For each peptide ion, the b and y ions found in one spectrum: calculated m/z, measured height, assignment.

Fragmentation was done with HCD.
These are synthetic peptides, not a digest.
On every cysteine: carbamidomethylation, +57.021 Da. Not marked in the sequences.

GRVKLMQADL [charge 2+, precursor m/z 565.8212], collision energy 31
[132.102,22] (y1)
[214.130,7] (b2)
[247.129,26] (y2)
[407.242,13] (b7++)
[441.293,18] (b4)
[442.760,24] (b8++)
[500.274,100] (b9++)
[554.377,25] (b5)
[685.418,31] (b6)
[813.476,36] (b7)
[884.513,16] (b8)
[999.540,18] (b9)

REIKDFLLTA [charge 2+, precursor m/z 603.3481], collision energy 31
[191.103,81] (y2)
[304.187,17] (y3)
[321.682,5] (b5++)
[395.216,21] (b6++)
[399.235,24] (b3)
[451.758,62] (b7++)
[508.300,53] (b8++)
[527.330,30] (b4)
[558.824,18] (b9++)
[642.357,53] (b5)
[789.425,35] (b6)
[807.461,5] (y7)
[902.509,100] (b7)
[1015.594,61] (b8)

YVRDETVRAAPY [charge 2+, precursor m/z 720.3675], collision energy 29
[182.081,1] (y1)
[263.139,8] (b2)
[279.134,98] (y2)
[350.171,6] (y3)
[382.682,1] (b6++)
[419.240,11] (b3)
[421.208,1] (y4)
[432.217,1] (b7++)
[510.267,33] (b8++)
[534.267,16] (b4)
[545.786,12] (b9++)
[577.309,4] (y5)
[581.304,32] (b10++)
[589.302,9] (y10++)
[629.831,12] (b11++)
[638.836,100] (y11++)
[663.310,10] (b5)
[676.378,4] (y6)
[764.357,3] (b6)
[777.425,12] (y7)
[863.426,3] (b7)
[906.468,13] (y8)
[1021.495,15] (y9)

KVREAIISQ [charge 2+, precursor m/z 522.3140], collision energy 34
[147.076,65] (y1)
[234.108,100] (y2)
[292.679,1] (b5++)
[347.193,6] (y3)
[349.221,16] (b6++)
[384.272,2] (b3)
[405.763,15] (b7++)
[449.279,10] (b8++)
[513.314,8] (b4)
[584.352,10] (b5)
[697.436,57] (b6)
[810.520,71] (b7)
[816.457,3] (y7)
[897.552,20] (b8)
[915.526,4] (y8)

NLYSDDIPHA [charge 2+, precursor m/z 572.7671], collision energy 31
[227.114,13] (y2)
[228.134,25] (b2)
[324.167,100] (y3)
[391.198,14] (b3)
[437.251,6] (y4)
[459.204,1] (y8++)
[552.278,5] (y5)
[667.305,7] (y6)
[754.337,29] (y7)
[917.400,35] (y8)

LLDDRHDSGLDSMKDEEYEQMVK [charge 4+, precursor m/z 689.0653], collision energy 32
[147.113,64] (y1)
[227.175,40] (b2)
[246.181,39] (y2)
[342.202,11] (b3)
[377.222,14] (y3)
[433.212,23] (b7++)
[476.728,12] (b8++)
[477.216,9] (y11+++)
[561.781,19] (b10++)
[566.930,8] (b15+++)
[619.294,38] (b11++)
[634.323,25] (y5)
[649.800,20] (y10++)
[662.810,33] (b12++)
[728.330,11] (b13++)
[750.327,16] (b19+++)
[758.837,26] (y12++)
[766.344,10] (y19+++)
[797.386,36] (y6)
[804.686,37] (y20+++)
[816.350,28] (y13++)
[843.029,100] (y21+++)
[865.416,13] (b7)
[880.723,77] (y22+++)
[901.403,12] (y15++)
[926.429,31] (y7)
[944.919,15] (y16++)
[1055.471,24] (y8)
[1060.465,17] (b18++)
[1170.498,54] (y9)
[1189.016,13] (b20++)
[1237.581,9] (b11)
[1298.593,14] (y10)

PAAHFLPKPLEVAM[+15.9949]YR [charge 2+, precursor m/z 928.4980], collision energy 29
[169.097,3] (b2)
[175.119,9] (y1)
[240.134,7] (b3)
[377.193,36] (b4)
[524.262,77] (b5)
[637.346,99] (b6)
[740.405,6] (y12++)
[808.935,11] (y13++)
[844.453,9] (y14++)
[862.493,6] (b8)
[994.503,17] (y8)
[1122.598,6] (y9)
[1201.673,5] (b11)
[1219.650,100] (y10)
[1332.734,25] (y11)
[1479.803,10] (y12)
[1518.814,3] (b14)

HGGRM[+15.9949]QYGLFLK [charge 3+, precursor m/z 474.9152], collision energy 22
[147.113,34] (y1)
[195.088,4] (b2)
[260.197,9] (y2)
[423.687,2] (b7++)
[452.198,3] (b8++)
[508.740,39] (b9++)
[577.371,7] (y5)
[582.274,100] (b10++)
[614.829,9] (y10++)
[638.816,58] (b11++)
[643.340,61] (y11++)
[1016.473,2] (b9)
[1163.542,3] (b10)